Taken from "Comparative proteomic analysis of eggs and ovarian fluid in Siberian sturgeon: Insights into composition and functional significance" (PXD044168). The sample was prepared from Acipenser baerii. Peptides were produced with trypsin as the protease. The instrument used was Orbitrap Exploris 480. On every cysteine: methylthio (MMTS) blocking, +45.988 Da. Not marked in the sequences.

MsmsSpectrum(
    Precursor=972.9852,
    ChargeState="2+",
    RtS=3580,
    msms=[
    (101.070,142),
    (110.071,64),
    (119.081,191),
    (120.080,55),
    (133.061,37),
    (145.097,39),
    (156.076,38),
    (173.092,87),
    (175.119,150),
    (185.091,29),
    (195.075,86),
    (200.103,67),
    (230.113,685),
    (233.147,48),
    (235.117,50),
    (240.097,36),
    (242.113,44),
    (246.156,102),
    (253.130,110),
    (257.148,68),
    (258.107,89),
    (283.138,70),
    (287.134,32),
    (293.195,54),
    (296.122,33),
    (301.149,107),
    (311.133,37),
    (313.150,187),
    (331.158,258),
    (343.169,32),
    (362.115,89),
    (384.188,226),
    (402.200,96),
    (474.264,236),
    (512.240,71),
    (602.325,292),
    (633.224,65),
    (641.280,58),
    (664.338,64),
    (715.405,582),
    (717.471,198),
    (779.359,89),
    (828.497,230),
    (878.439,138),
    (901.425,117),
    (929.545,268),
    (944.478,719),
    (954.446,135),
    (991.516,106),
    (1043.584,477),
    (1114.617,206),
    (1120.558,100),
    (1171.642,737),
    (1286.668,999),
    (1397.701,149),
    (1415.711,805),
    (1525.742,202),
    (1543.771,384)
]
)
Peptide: TQTAQEN[Deamidated]GANTILQDIAR
Probability correct: 0.99
Other contenders: none found
Monoisotopic mass: 1943.9548 Da; Precursor error: +0.5 ppm; Matched intensity: 74%; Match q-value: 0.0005; Stretches of unproven order: T1-Q2, D15-I16
Assignments:
101.070 → Imm-Q
145.097 → TA-CO internal
173.092 → TA internal
175.119 → y1
200.103 → AQ internal
230.113 → b2
240.097 → QE-H2O internal
246.156 → y2
258.107 → QE internal
283.138 → QTA-H2O internal
287.134 → ANT internal
301.149 → QTA internal
313.150 → b3-H2O
331.158 → b3
384.188 → b4-H2O
402.200 → b4
474.264 → y4
512.240 → b5-H2O
602.325 → y5
641.280 → b6-H2O
715.405 → y6
828.497 → y7
929.545 → y8
1043.584 → y9
1114.617 → y10
1171.642 → y11
1286.668 → y12
1397.701 → y13-H2O
1415.711 → y13
1525.742 → y14-H2O
1543.771 → y14